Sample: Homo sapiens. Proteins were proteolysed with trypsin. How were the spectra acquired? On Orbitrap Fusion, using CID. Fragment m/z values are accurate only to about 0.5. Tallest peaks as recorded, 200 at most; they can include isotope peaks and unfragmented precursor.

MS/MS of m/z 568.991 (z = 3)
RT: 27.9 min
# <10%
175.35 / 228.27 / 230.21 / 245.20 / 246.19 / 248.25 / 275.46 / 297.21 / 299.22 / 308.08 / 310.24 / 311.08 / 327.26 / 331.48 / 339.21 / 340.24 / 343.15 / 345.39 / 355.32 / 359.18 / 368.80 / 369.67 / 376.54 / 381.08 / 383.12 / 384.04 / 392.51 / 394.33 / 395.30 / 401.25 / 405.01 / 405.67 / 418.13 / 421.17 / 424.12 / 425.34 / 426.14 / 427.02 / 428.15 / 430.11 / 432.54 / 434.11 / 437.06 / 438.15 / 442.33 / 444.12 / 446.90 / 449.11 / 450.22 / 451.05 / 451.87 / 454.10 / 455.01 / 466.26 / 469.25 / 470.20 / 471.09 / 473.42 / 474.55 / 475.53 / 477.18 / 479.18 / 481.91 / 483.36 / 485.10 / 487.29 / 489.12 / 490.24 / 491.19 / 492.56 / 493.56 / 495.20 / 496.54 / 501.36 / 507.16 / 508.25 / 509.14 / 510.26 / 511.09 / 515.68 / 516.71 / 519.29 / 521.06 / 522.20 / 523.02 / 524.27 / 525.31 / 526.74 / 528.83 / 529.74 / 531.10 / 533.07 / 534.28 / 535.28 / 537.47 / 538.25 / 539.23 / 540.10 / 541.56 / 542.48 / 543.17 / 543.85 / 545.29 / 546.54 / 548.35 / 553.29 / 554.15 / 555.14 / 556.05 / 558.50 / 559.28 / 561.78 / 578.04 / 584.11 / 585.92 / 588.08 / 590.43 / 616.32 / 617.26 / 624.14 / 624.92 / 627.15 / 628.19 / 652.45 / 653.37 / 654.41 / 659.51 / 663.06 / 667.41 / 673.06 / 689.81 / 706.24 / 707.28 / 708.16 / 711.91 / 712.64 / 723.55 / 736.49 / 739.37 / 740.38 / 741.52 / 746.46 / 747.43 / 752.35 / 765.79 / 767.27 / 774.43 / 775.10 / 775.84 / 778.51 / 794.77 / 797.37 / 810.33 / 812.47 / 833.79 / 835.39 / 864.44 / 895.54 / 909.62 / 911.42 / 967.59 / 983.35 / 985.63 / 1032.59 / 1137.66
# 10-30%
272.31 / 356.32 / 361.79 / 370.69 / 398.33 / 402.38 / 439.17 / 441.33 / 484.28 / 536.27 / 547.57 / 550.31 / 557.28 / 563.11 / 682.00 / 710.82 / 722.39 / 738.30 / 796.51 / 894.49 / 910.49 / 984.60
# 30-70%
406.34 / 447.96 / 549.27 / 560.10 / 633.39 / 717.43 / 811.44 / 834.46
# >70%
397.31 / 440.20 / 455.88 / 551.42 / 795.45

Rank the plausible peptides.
{"(tmt)-TAPPGSAVGK(ac)QPAPR": "99%"}

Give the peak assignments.
272.31: y2; 343.15: y3; 370.69: y11+++ or b6++; 397.31: b7-H2O++; 402.38: b2; 406.34: b7++; 440.20: y4; 441.33: y4 isotope; 447.96: y8++; 455.88: b8++; 483.36: y9++; 484.28: b9++; 563.11: precursor-H2O+++; 633.39: b11++; 653.37: b5; 654.41: b5 isotope; 682.00: b12++; 717.43: b13++; 722.39: b6-H2O; 723.55: b6-H2O isotope; 738.30: y6; 739.37: y6 isotope; 740.38: b6; 741.52: b6 isotope; 795.45: y7; 796.51: y7 isotope; 811.44: b7; 812.47: b7 isotope; 894.49: y8; 895.54: y8 isotope; 910.49: b8; 911.42: b8 isotope; 967.59: b9; 1137.66: b10

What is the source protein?
Death-inducer obliterator 1 (DIDO1, Q9BTC0), residues 550 to 564.

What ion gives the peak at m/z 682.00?
At m/z 682.00: b12++, corresponding to the first 12 residues (TAPPGSAVGKQP), charge 2+.

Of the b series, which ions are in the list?
b2, b5, b6, b7, b8, b9, b10, b11, b12 and b13.